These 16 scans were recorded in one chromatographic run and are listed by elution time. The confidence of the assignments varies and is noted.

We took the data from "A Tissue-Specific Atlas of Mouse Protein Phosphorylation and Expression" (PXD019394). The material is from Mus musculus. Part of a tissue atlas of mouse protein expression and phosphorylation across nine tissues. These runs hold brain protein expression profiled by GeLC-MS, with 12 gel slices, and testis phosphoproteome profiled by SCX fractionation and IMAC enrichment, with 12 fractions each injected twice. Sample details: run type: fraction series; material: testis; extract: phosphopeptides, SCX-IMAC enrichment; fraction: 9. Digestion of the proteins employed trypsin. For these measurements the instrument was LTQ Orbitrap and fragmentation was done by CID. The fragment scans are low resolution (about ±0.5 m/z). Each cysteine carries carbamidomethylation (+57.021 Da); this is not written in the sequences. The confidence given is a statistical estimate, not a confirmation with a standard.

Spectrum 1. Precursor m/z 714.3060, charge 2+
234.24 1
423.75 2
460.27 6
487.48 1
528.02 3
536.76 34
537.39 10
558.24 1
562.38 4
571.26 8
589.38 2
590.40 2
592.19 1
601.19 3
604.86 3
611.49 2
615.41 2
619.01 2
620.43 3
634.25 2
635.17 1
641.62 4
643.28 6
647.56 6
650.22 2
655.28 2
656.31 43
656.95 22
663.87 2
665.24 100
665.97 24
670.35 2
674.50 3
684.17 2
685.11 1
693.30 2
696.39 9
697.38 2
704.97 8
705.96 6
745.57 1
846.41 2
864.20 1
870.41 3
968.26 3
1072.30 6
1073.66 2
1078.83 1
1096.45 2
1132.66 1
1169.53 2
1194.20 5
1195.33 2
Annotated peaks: 460.27 -> y4, 536.76 -> y9 2+, 589.38 -> y5, 620.43 -> y10 2+, 663.87 -> y11 2+, 665.24 -> prec-H3PO4 2+, 870.41 -> b8-H3PO4, 968.26 -> b8, 1072.30 -> y9, 1096.45 -> b10-H3PO4, 1194.20 -> b10, 1195.33 -> b10 isotope
First choice: TSS[+79.9663]PETREPESK, 95%

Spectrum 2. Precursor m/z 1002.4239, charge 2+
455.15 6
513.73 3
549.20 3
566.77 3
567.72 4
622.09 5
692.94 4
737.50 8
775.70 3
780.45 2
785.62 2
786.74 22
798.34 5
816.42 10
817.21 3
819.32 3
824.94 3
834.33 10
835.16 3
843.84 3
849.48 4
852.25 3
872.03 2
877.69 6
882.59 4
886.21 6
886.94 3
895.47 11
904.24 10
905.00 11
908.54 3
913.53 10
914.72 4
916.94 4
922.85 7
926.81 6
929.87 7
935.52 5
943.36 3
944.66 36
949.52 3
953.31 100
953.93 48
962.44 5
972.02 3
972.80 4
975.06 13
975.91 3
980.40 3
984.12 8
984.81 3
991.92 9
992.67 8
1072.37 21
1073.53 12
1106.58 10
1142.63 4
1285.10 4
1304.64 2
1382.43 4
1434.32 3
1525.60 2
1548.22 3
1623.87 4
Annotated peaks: 455.15 -> y5, 622.09 -> y6, 780.45 -> y8-H3PO4, 786.74 -> y15 2+, 834.33 -> b9-H3PO4, 835.16 -> b9-H3PO4 isotope, 904.24 -> a9, 953.31 -> prec-H3PO4 2+, 975.06 -> y9, 975.91 -> y9 isotope, 1072.37 -> y10, 1073.53 -> y10 isotope, 1382.43 -> b13
First choice: TSEDTSSGS[+79.9663]PPKKS[+79.9663]PGGPK, 35%; TSEDTS[+79.9663]SGSPPKKS[+79.9663]PGGPK, 20%; TSEDT[+79.9663]SSGSPPKKS[+79.9663]PGGPK, 20%; TSEDTSS[+79.9663]GSPPKKS[+79.9663]PGGPK, 15%

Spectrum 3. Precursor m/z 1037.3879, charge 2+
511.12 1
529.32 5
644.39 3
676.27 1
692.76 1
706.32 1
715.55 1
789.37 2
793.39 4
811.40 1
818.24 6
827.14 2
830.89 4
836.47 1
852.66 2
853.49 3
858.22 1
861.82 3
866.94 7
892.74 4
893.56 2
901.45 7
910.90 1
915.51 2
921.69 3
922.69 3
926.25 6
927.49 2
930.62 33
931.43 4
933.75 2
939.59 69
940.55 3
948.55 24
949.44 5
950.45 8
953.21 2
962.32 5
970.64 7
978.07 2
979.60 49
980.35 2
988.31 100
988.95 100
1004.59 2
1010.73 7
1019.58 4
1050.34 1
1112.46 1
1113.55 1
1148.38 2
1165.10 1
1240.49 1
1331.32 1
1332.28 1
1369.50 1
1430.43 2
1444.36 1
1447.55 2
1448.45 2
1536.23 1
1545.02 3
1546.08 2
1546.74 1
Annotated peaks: 529.32 -> y4, 644.39 -> y5, 793.39 -> y13 2+, 866.94 -> y14 2+, 926.25 -> y7, 950.45 -> y15 2+ or b16 2+, 962.32 -> b8, 988.31 -> prec-H3PO4 2+, 1148.38 -> b10, 1430.43 -> b12, 1447.55 -> b13-H3PO4, 1448.45 -> b13-H3PO4 isotope
First choice: SSS[+79.9663]FSEEKGES[+79.9663]DDEKPR, 55%; S[+79.9663]SSFSEEKGES[+79.9663]DDEKPR, 25%; SS[+79.9663]SFSEEKGES[+79.9663]DDEKPR, 15%

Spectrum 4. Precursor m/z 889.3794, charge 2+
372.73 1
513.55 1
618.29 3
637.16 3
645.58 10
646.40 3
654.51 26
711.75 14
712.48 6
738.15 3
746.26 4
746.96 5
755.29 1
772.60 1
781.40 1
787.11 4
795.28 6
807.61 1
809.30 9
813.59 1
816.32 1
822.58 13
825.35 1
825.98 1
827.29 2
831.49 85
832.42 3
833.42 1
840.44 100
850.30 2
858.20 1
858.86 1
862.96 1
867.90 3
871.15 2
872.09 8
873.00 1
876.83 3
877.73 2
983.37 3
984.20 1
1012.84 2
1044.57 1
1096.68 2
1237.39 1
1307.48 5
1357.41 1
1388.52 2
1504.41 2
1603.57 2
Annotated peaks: 618.29 -> y5, 645.58 -> y11-H2O 2+, 654.51 -> y11 2+, 711.75 -> y12 2+, 746.26 -> y13-H3PO4 2+, 755.29 -> y6, 795.28 -> b7, 840.44 -> prec-H3PO4 2+, 983.37 -> y8, 984.20 -> y8 isotope, 1096.68 -> y9, 1307.48 -> y11, 1603.57 -> b14
First choice: TSS[+79.9663]DPNLNNHSQEVR, 85%; T[+79.9663]SSDPNLNNHSQEVR, 10%; TS[+79.9663]SDPNLNNHSQEVR, 5%

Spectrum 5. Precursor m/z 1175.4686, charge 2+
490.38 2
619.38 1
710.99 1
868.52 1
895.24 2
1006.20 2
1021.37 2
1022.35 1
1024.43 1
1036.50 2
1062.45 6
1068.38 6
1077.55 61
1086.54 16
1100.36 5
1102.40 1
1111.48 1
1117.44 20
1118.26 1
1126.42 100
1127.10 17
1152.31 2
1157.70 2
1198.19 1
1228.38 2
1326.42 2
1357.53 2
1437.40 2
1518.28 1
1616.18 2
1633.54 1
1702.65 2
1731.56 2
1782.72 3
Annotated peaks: 490.38 -> y3, 895.24 -> b9, 1062.45 -> y18-H3PO4 2+, 1100.36 -> y9-H3PO4, 1126.42 -> prec-H3PO4 2+, 1152.31 -> b11, 1228.38 -> y10-H3PO4, 1357.53 -> y11-H3PO4, 1633.54 -> b16-H3PO4, 1731.56 -> b16, 1782.72 -> y14
First choice: AGGSKS[+79.9663]PTEEKPAS[+79.9663]EDEWER, 55%; AGGS[+79.9663]KSPTEEKPAS[+79.9663]EDEWER, 30%

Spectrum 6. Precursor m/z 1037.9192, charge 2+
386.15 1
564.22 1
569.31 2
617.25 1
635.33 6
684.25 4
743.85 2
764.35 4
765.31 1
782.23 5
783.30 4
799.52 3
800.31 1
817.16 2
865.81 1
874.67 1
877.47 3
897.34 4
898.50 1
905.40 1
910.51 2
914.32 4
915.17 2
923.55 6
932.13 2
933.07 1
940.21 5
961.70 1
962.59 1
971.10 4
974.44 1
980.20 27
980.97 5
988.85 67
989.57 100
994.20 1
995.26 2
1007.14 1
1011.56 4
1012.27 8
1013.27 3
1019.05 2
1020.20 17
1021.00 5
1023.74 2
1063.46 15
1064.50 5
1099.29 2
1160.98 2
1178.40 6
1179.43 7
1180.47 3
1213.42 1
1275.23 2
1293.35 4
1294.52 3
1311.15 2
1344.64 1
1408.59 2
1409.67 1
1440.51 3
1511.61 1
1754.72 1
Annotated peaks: 564.22 -> y5, 569.31 -> b6-H3PO4, 635.33 -> y6, 684.25 -> b7-H3PO4, 764.35 -> y7, 782.23 -> b7, 877.47 -> y8, 897.34 -> b8, 898.50 -> b8 isotope, 914.32 -> b9-H3PO4, 915.17 -> b9-H3PO4 isotope, 923.55 -> y16 2+, 932.13 -> y17-H3PO4 2+, 988.85 -> prec-H3PO4 2+, 1012.27 -> b9, 1013.27 -> b9 isotope, 1063.46 -> y10, 1064.50 -> y10 isotope, 1099.29 -> b10, 1178.40 -> y11, 1213.42 -> b12-H3PO4, 1293.35 -> b12-H2O, 1440.51 -> b13
First choice: GGDRNS[+79.9663]DDDSVLEASSSQR, 99%

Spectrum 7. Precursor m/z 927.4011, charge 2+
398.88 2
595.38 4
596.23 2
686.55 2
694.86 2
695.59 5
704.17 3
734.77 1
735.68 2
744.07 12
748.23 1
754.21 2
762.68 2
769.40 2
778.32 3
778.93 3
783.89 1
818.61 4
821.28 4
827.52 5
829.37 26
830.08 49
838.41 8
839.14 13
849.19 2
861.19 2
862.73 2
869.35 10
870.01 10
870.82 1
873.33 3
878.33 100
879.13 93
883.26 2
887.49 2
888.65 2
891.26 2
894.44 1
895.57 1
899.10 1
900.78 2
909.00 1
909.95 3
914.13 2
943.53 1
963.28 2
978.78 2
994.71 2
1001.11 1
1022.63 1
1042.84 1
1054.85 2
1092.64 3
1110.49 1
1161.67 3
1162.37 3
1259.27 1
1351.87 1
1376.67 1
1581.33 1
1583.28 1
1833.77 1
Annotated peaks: 595.38 -> y5, 596.23 -> y5 isotope, 744.07 -> y13 2+, 778.32 -> y14-H3PO4 2+, 818.61 -> y14-H2O 2+, 827.52 -> y14 2+, 873.33 -> y7-H2O, 878.33 -> prec-H3PO4 2+, 891.26 -> y7, 1092.64 -> b10, 1161.67 -> b11-H3PO4, 1162.37 -> y9
First choice: SLS[+79.9663]PLGGRDES[+79.9663]PVSHR, 98%

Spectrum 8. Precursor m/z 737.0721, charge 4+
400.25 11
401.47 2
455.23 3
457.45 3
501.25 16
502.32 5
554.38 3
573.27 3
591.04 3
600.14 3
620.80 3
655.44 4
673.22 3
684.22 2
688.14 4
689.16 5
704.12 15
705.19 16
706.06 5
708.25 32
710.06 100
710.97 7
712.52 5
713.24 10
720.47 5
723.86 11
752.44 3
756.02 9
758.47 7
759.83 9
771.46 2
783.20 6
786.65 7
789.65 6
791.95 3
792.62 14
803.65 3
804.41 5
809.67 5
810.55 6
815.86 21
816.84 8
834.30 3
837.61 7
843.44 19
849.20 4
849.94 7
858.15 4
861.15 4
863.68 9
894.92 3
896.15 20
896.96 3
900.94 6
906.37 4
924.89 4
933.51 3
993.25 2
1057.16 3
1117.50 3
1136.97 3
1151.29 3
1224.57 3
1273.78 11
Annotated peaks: 400.25 -> y3, 455.23 -> b5-H3PO4, 501.25 -> y4, 502.32 -> y4 isotope, 554.38 -> y5-H2O, 655.44 -> y6-H2O, 673.22 -> y6, 705.19 -> b19 3+, 815.86 -> b22 3+, 896.15 -> y16-H3PO4 2+, 1057.16 -> b19 2+, 1136.97 -> b20 2+, 1273.78 -> b23 2+
First choice: VKSGT[+79.9663]PPRPGS[+79.9663]VTNMQADECTATPQR, 25%; VKSGT[+79.9663]PPRPGSVT[+79.9663]NMQADECTATPQR, 15%; VKS[+79.9663]GTPPRPGS[+79.9663]VTNMQADECTATPQR, 10%; VKS[+79.9663]GT[+79.9663]PPRPGSVTNMQADECTATPQR, 10%

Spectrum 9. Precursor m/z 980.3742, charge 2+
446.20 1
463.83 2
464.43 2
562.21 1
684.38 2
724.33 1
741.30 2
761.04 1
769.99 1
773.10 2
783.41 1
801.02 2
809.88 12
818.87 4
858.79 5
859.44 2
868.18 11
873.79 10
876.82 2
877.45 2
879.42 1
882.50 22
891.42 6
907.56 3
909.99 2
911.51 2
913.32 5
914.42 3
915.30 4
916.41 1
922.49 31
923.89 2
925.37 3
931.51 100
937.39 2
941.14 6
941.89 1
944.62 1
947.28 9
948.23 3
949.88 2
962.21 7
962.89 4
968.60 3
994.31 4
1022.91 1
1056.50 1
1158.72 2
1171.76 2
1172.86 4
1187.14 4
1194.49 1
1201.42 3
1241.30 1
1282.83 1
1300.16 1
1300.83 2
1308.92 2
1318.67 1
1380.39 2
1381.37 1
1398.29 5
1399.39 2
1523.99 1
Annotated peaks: 684.38 -> y5, 809.88 -> y13-H3PO4 2+, 858.79 -> y13 2+, 868.18 -> y7, 925.37 -> b8, 931.51 -> prec-H3PO4 2+, 937.39 -> y8-H3PO4, 994.31 -> b9-H3PO4, 1380.39 -> y11-H2O, 1381.37 -> y11-H2O isotope
First choice: GADHT[+79.9663]PEHS[+79.9663]PSFTNFR, 60%; GADHT[+79.9663]PEHSPS[+79.9663]FTNFR, 35%

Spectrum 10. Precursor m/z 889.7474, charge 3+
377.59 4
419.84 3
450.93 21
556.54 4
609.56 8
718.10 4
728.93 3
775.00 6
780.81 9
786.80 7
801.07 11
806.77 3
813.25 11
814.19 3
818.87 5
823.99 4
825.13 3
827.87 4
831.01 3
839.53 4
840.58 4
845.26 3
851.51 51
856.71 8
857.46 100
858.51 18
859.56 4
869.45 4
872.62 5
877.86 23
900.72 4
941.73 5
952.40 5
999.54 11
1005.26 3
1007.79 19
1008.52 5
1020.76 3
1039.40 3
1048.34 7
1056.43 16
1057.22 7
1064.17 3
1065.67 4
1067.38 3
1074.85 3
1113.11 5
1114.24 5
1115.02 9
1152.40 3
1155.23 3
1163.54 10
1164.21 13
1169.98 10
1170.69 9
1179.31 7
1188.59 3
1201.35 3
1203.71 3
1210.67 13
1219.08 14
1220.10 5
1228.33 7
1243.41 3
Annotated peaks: 450.93 -> y8 2+, 609.56 -> y11 2+, 827.87 -> b14 2+, 857.46 -> prec-H3PO4 3+, 900.72 -> y8, 952.40 -> b8, 999.54 -> y17 2+, 1007.79 -> y18-H3PO4 2+, 1056.43 -> y18 2+, 1064.17 -> y19-H3PO4 2+, 1115.02 -> y20-H3PO4 2+, 1163.54 -> y20 2+ or b21-H3PO4 2+, 1219.08 -> y21-H2O 2+
First choice: IVETINS[+79.9663]DS[+79.9663]DSEFGIPKKTTTPK, 45%; IVETINS[+79.9663]DSDS[+79.9663]EFGIPKKTTTPK, 30%

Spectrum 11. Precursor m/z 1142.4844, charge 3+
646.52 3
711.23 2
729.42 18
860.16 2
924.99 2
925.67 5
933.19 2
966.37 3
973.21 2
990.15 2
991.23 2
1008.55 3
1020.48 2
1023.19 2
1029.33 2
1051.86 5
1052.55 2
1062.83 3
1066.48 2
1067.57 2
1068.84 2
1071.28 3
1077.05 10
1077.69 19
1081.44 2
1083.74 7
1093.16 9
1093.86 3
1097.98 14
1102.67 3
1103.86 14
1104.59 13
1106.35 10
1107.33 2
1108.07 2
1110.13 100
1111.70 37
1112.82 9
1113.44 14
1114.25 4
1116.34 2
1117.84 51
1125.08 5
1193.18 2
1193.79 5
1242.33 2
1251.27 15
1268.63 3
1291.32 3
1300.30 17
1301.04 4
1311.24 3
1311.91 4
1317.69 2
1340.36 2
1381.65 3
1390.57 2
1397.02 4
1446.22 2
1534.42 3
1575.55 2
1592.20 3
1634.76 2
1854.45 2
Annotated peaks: 729.42 -> b7-H3PO4, 1077.05 -> b18 2+, 1106.35 -> b10-H3PO4, 1107.33 -> b10-H3PO4 isotope, 1110.13 -> prec-H3PO4 3+, 1111.70 -> y19 2+, 1113.44 -> y28 3+, 1251.27 -> y22-H3PO4 2+ or y21 2+, 1300.30 -> y22 2+
First choice: SSGREET[+79.9663]PVT[+79.9663]PFEESTEEEREQEEAAALK, 75%; S[+79.9663]SGREETPVT[+79.9663]PFEESTEEEREQEEAAALK, 5%

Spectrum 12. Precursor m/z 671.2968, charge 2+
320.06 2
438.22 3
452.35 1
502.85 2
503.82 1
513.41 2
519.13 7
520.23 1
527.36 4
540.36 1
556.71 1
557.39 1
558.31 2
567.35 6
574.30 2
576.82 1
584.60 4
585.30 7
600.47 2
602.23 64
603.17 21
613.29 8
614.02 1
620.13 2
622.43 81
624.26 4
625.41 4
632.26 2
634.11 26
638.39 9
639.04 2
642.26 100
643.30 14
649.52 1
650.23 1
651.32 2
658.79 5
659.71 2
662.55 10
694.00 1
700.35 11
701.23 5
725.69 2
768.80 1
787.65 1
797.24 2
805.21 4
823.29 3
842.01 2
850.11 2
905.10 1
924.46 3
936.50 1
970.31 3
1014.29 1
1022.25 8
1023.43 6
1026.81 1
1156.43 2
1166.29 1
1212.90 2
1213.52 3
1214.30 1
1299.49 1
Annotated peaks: 519.13 -> b4, 520.23 -> b4 isotope, 602.23 -> b5-H3PO4, 603.17 -> b5-H3PO4 isotope, 622.43 -> prec-H3PO4 2+, 624.26 -> y6-H2O, 634.11 -> b10 2+, 642.26 -> y6, 643.30 -> y6 isotope, 662.55 -> prec-H2O 2+, 700.35 -> b5, 701.23 -> b5 isotope, 805.21 -> y7-H2O, 823.29 -> y7, 924.46 -> b8-H3PO4, 970.31 -> y8, 1022.25 -> b8, 1023.43 -> b8 isotope, 1156.43 -> y9, 1213.52 -> y10
First choice: KGWFT[+79.9663]PPKEDG, 99%

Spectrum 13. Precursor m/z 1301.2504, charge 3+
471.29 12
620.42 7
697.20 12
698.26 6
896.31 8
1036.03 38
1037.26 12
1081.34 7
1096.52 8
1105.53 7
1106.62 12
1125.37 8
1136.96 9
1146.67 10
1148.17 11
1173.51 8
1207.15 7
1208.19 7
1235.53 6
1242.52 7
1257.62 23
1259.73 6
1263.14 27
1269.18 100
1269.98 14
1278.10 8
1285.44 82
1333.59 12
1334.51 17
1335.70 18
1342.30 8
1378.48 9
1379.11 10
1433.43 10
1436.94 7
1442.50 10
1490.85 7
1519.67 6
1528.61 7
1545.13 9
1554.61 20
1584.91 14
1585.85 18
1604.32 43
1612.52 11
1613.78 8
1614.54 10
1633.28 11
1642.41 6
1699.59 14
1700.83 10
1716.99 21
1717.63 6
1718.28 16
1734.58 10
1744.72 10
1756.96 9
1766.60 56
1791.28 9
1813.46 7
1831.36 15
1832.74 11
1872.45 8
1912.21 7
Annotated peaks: 471.29 -> y4, 697.20 -> y6, 698.26 -> y6 isotope, 1036.03 -> y18 2+, 1096.52 -> b21-H3PO4 2+, 1125.37 -> y10, 1136.96 -> b21-NH3 2+ or b21-H2O 2+, 1148.17 -> b10, 1235.53 -> y22 2+, 1259.73 -> b24-H3PO4 2+, 1285.44 -> y11, 1334.51 -> b12, 1342.30 -> y24 2+, 1433.43 -> b13, 1545.13 -> b28-NH3 2+ or b28-H2O 2+, 1554.61 -> b29-H3PO4 2+, 1612.52 -> y14, 1699.59 -> y31 2+, 1716.99 -> b32-H3PO4 2+, 1813.46 -> b17-H2O, 1872.45 -> y16
First choice: S[+79.9663]HSLDDLQGDADVGKNVPTEMPETCSQNVPEVPQK, 60%; SHS[+79.9663]LDDLQGDADVGKNVPTEMPETCSQNVPEVPQK, 30%

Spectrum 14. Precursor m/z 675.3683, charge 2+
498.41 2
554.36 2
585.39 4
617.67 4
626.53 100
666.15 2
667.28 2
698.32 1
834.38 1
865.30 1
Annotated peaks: 498.41 -> y4, 554.36 -> b5-H3PO4, 585.39 -> y5, 626.53 -> prec-H3PO4 2+, 667.28 -> b6-H3PO4, 834.38 -> b7-H2O
First choice: SQRLS[+79.9663]ISPLIR, 65%; S[+79.9663]QRLSISPLIR, 20%

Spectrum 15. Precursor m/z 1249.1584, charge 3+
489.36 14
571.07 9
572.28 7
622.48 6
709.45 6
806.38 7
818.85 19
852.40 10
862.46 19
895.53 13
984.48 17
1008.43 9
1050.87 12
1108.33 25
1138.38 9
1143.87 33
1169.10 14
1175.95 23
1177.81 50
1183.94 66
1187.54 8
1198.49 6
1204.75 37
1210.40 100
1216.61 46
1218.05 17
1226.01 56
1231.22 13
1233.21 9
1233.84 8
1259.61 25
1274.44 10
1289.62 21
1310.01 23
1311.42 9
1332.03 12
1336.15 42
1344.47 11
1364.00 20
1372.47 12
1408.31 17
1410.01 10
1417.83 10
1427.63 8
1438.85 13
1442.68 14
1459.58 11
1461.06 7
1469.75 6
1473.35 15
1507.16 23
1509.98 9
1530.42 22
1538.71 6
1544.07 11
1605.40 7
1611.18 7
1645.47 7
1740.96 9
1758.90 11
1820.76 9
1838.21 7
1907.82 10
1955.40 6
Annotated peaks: 818.85 -> b13 2+, 862.46 -> b14 2+, 1050.87 -> b17 2+, 1108.33 -> b18 2+, 1138.38 -> b20-H3PO4 2+, 1143.87 -> b19 2+, 1187.54 -> b20 2+, 1216.61 -> prec-H3PO4 3+, 1218.05 -> y23-H2O 2+, 1259.61 -> y12, 1274.44 -> y24-H2O 2+, 1332.03 -> y25-H2O 2+, 1344.47 -> b23 2+, 1372.47 -> y13, 1408.31 -> b11, 1459.58 -> y14, 1507.16 -> b12, 1509.98 -> b26-H2O 2+, 1530.42 -> y15, 1611.18 -> b28-H2O 2+, 1645.47 -> y16, 1838.21 -> b15, 1907.82 -> y18
First choice: KRS[+79.9663]SS[+79.9663]EDDDLDVESDFDDASINSYSVSDGSTSR, 20%; KRS[+79.9663]S[+79.9663]SEDDDLDVESDFDDASINSYSVSDGSTSR, 20%; KRSS[+79.9663]S[+79.9663]EDDDLDVESDFDDASINSYSVSDGSTSR, 20%; KRS[+79.9663]SSEDDDLDVES[+79.9663]DFDDASINSYSVSDGSTSR, 10%

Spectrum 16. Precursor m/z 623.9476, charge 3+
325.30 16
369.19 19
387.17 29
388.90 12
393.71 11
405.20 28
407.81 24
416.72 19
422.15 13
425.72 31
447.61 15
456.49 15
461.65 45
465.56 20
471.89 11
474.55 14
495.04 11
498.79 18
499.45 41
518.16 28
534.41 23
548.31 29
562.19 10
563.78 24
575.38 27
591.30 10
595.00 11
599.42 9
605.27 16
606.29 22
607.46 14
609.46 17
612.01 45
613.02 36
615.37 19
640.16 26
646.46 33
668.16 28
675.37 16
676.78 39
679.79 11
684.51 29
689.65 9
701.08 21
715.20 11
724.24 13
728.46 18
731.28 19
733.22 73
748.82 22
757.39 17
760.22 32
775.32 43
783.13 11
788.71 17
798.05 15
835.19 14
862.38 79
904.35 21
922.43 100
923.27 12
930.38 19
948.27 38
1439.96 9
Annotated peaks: 369.19 -> b7-H3PO4 2+, 387.17 -> y3-H2O, 405.20 -> y3, 425.72 -> b8-H3PO4 2+, 461.65 -> y7 2+, 474.55 -> b8 2+, 499.45 -> b9-H3PO4 2+, 518.16 -> y4, 548.31 -> b9 2+, 563.78 -> b10-H3PO4 2+, 591.30 -> prec-H3PO4 3+, 605.27 -> y10 2+, 646.46 -> y5, 676.78 -> b11 2+, 684.51 -> b12-H3PO4 2+, 724.24 -> b12-H2O 2+, 731.28 -> b6-NH3, 733.22 -> b12 2+, 748.82 -> b13-H3PO4 2+, 757.39 -> y6-H2O, 775.32 -> y6, 798.05 -> b13 2+, 835.19 -> b7, 862.38 -> b14 2+, 922.43 -> y7, 923.27 -> y7 isotope, 930.38 -> b8-H2O, 948.27 -> b8
First choice: S[+79.9663]RYSSSSLFEQLEEK, 50%; SRYS[+79.9663]SSSLFEQLEEK, 20%; SRYSS[+79.9663]SSLFEQLEEK, 20%; SRYSSS[+79.9663]SLFEQLEEK, 5%